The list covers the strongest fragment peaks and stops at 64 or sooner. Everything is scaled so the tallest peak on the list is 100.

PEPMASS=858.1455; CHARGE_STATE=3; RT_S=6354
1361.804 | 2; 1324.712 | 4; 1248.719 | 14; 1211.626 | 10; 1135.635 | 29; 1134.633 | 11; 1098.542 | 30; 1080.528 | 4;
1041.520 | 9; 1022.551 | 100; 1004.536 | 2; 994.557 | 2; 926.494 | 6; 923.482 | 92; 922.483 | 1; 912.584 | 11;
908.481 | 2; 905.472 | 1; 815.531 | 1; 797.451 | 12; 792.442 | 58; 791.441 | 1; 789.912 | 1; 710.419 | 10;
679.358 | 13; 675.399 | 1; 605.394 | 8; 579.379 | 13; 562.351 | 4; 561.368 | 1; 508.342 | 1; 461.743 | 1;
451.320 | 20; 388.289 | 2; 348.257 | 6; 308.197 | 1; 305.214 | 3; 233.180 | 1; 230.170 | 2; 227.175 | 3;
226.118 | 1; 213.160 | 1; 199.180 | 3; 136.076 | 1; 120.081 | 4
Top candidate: (+304.21)-TASDLMVLLLLGDESMQK(+304.21)
Est. probability: 99%
Lower-ranked matches: none
PTMs: a TMTpro tag on the N-terminus and a TMTpro tag on K18
Chemical formula: C100[13C]14H196N22[15N]4O35S2
Monoisotopic mass: 2571.4149 Da
Error: -0.1 ppm
Cleavages seen: 14 of 17
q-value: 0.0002
Source protein: Rap1 GTPase-GDP dissociation stimulator 1 (Rap1gds1, A0A0G2K1D2)
Measured neutral mass: 2571.415 Da
Order not fixed by the main ion series: T1-D4
Peak identities:
451.320: y1
579.379: y2
710.419: y3
797.451: y4
926.494: y5
1041.520: y6
1098.542: y7
1211.626: y8
1324.712: y9
679.358: b4
792.442: b5
923.482: b6
1022.551: b7
1135.635: b8
1248.719: b9
1361.804: b10
561.368: y2-H2O
562.351: y2-NH3
908.481: y5-H2O
1080.528: y7-H2O
905.472: b6-H2O
1004.536: b7-H2O
994.557: a7
199.180: internal LL-CO
213.160: internal VL
227.175: internal LL
305.214: intact tag

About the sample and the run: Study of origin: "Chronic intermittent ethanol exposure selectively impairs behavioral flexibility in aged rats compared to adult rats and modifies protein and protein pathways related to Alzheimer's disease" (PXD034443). Sampled organism(s): Rattus norvegicus. Sample conditions: material: hippocampus; time: aged (70 weeks old at start); tmt mix: ethanol gavage and water gavage rats; fraction: 14. The digestion used trypsin. Data acquired on Q Exactive HF.